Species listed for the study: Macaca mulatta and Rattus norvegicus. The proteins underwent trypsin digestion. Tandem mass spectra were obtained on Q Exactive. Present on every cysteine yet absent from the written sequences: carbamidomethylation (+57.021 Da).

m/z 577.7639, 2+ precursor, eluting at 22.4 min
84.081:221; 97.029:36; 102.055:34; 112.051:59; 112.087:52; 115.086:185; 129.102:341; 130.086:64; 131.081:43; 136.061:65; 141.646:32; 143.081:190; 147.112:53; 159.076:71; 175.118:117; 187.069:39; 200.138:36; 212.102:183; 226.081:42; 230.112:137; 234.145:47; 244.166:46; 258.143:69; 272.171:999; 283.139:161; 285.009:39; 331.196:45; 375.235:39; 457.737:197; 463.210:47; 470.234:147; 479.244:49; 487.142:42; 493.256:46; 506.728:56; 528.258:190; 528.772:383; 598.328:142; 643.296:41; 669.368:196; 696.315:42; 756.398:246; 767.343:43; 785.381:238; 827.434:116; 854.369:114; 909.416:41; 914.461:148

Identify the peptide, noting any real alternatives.
AASASAKES[Phospho]PR (near certain)

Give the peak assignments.
175.12 (y1), 272.17 (y2), 767.34 (y6), 854.37 (y7), 463.21 (y8++), 506.73 (y9++), 143.08 (b2), 230.11 (b3), 470.23 (y4-H3PO4), 598.33 (y5-H3PO4), 669.37 (y6-H3PO4), 756.40 (y7-H3PO4), 827.43 (y8-H3PO4), 914.46 (y9-H3PO4), 457.74 (y9-H3PO4++), 493.26 (y10-H3PO4++), 212.10 (b3-H2O), 283.14 (b4-H2O), 785.38 (b9-H3PO4), 115.09 (a2), 528.77 (precursor-H3PO4++), 131.08 (internal AS-CO), 159.08 (internal AS), 200.14 (internal AK), 258.14 (internal KE), 84.08 (imm K-NH3), 102.06 (imm E), 112.09 (imm R-NH3)